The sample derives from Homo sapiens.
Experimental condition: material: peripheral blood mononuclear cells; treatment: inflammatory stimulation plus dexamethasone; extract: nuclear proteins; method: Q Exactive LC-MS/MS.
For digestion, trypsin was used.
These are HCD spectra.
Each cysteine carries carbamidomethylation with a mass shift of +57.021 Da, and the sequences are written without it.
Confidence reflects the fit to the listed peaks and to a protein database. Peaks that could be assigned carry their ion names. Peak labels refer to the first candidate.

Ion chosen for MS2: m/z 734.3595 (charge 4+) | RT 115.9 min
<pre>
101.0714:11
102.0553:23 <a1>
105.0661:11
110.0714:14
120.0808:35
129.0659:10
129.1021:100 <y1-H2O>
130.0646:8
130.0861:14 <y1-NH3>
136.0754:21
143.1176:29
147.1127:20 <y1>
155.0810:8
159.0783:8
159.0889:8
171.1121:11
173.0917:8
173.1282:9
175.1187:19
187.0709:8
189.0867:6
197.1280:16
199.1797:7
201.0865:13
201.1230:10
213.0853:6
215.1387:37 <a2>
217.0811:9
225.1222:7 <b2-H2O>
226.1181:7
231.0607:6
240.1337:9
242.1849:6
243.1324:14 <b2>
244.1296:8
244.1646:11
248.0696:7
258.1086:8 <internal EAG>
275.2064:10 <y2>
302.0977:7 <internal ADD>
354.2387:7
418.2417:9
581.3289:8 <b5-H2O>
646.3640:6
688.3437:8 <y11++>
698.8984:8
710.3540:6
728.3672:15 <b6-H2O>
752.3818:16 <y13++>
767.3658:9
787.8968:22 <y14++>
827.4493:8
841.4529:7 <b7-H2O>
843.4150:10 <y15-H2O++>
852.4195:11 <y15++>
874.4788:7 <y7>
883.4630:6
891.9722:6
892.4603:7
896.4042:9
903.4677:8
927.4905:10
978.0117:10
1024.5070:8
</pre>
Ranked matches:
1. ELLDKM[+15.9949]LADDAEAGAEDEKEVEELKK 0.90
Elemental formula: C123H204N30O50S; Mass error: +0.9 ppm; Explained intensity: 43%; Cleavages seen: 8 of 25; Neutral mass: 2933.409 Da